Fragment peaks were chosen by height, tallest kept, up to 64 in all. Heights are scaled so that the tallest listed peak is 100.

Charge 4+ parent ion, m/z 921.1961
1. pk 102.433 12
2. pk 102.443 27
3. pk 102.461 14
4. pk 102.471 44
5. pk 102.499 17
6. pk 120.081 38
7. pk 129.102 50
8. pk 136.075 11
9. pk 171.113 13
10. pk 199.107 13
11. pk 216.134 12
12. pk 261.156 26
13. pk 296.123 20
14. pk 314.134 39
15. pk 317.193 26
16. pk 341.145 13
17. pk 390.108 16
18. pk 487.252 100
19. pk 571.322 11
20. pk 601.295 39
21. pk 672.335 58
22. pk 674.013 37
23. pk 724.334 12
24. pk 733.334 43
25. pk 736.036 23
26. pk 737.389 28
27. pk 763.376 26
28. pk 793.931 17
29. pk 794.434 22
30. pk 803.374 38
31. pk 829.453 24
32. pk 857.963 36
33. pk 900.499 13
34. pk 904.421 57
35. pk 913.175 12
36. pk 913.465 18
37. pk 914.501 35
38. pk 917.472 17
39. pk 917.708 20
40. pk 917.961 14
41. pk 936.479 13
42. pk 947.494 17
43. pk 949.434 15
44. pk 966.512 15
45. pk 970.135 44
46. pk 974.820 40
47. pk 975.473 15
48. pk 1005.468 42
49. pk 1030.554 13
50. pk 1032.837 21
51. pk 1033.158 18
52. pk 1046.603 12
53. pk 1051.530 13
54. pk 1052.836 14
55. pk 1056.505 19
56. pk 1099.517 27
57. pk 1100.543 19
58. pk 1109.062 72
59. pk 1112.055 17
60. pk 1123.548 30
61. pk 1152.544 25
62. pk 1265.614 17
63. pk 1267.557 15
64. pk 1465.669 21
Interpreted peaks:
261.156,y2 +NK
487.252,y4 +PE
601.295,y5 +N
672.335,y6 +A
803.374,y7 +M
904.421,y8 +T
1005.468,y9 +T
1152.544,y10 +F
1267.557,y11 +D
1465.669,y13 +PT
733.334,y13^2
216.134,b2 +SK
571.322,b5 +NQL
1046.603,b9
737.389,b14^2
793.931,b15^2 +I
829.453,b16^2 +A
857.963,b17^2 +G
914.501,b18^2 +I
1051.530,b21^2 +CNG
1109.062,b22^2 +D
1265.614,b25^2 +PTD
129.102,y1-H2O
724.334,y13-H2O^2
199.107,b2-NH3
1100.543,b22-NH3^2
171.113,internal-GI
296.123,internal-DPT-H2O
314.134,internal-DPT
341.145,internal-NPE
390.108,internal-CNGD
120.081,immonium F
794.434,b15^2 isotope
Top candidate: SKNQLTFKVSGPADIAGICNGDPTDFTTMANPENK (0.99)
Mods: none
Mass error: +2.8 ppm
Share of listed intensity explained: 61%
Cleavages seen: 19 of 34
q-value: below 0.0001
From protein: Glycoside hydrolase family 2 sugar binding (Amuc_0290, B2UMS6)

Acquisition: This sample is of Akkermansia muciniphila ATCC BAA-835 origin. The protein sample was treated with trypsin for digestion. Tandem mass spectra were obtained on Orbitrap Exploris 480 by means of HCD fragmentation.